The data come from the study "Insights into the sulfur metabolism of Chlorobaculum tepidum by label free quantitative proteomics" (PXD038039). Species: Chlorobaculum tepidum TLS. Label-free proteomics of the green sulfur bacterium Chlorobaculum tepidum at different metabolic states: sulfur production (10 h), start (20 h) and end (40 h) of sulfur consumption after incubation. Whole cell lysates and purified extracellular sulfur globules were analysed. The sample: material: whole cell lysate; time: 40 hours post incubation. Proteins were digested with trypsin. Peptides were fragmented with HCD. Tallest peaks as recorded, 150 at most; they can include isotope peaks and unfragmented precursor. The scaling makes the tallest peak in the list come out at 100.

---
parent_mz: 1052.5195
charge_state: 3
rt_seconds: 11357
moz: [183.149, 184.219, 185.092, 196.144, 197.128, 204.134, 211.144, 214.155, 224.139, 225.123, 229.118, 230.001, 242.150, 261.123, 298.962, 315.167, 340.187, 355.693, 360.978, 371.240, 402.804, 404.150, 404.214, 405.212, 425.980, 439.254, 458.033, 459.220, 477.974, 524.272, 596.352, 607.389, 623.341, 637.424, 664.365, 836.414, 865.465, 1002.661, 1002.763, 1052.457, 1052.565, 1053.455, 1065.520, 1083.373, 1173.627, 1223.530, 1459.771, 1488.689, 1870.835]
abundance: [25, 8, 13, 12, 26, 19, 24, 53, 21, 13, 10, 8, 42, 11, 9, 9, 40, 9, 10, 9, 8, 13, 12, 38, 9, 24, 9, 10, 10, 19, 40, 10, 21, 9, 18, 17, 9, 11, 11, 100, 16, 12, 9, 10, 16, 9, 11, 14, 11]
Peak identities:
| m/z | ion |
|---|---|
| 204.134 | y2 |
| 214.155 | a2 |
| 224.139 | b2-H2O |
| 225.123 | b2-NH3 |
| 242.150 | b2 |
| 315.167 | y3-H2O |
| 340.187 | internal PLE |
| 404.214 | y4 |
| 405.212 | b3 |
| 439.254 | internal PLEV |
| 524.272 | internal PSPLE |
| 623.341 | internal PSPLEV |
| 664.365 | y6 |
| 836.414 | y8 |
| 1488.689 | y14 |
Candidate: QLYPSPLEVIEGPLMNGMNHVGDLFAEGK
Estimated confidence: high, 90%
Mass error: -3.2 ppm | Share of listed intensity explained: 41% | Cleavages seen: 7 of 28 | Protein match: Methionine synthase (metH, Q8KBD1) | Location: 680-708 | Species: Chlorobaculum tepidum